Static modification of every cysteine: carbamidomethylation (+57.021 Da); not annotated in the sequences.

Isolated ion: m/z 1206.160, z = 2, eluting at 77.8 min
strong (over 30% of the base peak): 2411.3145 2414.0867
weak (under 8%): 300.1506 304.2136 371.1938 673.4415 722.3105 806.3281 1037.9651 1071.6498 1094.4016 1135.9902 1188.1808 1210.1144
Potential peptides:
1. DAIAVVNPTSGSVEGILDLSGLRK | 60%
Observed mass: 2410.305 Da
Ion assignments: 300.15 [b3] | 371.19 [b4] | 673.44 [y6] | 1071.65 [y10] | 2411.31 [p]

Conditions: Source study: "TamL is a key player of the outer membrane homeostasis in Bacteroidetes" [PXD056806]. The specimen is from Flavobacterium johnsoniae. Sample conditions: medium: CYE medium. Cleaved with trypsin. Which instrument? timsTOF Pro.